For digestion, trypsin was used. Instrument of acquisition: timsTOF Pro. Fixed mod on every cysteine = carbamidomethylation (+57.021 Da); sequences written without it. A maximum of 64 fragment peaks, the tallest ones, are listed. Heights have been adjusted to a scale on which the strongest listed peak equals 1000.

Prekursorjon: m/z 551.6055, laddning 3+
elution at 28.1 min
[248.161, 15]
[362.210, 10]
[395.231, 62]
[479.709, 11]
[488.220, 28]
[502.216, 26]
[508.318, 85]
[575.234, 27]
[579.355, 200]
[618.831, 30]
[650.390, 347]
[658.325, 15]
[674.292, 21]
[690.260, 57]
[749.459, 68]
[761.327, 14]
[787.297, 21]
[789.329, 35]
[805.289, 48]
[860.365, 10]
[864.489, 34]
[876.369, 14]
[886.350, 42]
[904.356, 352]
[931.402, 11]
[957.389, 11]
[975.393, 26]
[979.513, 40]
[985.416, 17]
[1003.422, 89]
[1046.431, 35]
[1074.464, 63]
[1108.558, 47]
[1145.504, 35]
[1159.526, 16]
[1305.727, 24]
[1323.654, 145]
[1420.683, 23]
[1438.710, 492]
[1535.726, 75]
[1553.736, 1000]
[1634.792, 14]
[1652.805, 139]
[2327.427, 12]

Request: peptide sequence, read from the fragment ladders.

With m/z 551.6055 and charge 3+, the precursor has a neutral mass of 1651.795 Da.

The y ions, taken from the C-terminus, build up from water plus a proton (19.018):
y2 248.161: +229.143 = tentatively K + T, order unknown
y3 395.231: +147.070 = F
y4 508.318: +113.087 = L/I
y5 579.355: +71.037 = A
y6 650.390: +71.035 = A
y7 749.459: +99.069 = V
y8 864.489: +115.030 = D
y9 979.513: +115.024 = D
y10 1108.558: +129.045 = E
y ion 1438.710: +330.152 = an unresolved gap
y ion 1553.736: +115.026 = D
Delta mass, final y ion to intact peptide (MH+): 99.07 = V

b series read N-terminus first; origin at a proton (1.007):
b ion 789.329: +788.322 = an unresolved gap
b ion 904.356: +115.027 = D
b ion 1003.422: +99.066 = V
b ion 1074.464: +71.042 = A
b ion 1145.504: +71.040 = A

From these steps alone: VD[330.152]EDDVAALF[229.143]. L is written for L/I.

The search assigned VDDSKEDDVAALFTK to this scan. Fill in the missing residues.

The gap of 330.152 is DSK, calculated 330.154.
The gap of 229.143 is TK, calculated 229.143.
Its calculated mass is 1651.794 Da, and the precursor gives 1651.795.

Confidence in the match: 0.99
Fragment assignments: 248.161 is y2 | 362.210 is LFT internal | 395.231 is y3 | 502.216 is b9^2+ | 508.318 is y4 | 579.355 is y5 | 618.831 is y11^2+ | 650.390 is y6 | 749.459 is y7 | 789.329 is b7 | 864.489 is y8 | 886.350 is b8-H2O | 904.356 is b8 | 979.513 is y9 | 985.416 is b9-H2O | 1003.422 is b9 | 1074.464 is b10 | 1108.558 is y10 | 1145.504 is b11 | 1438.710 is y13 | 1535.726 is y14-H2O | 1553.736 is y14 | 1652.805 is precursor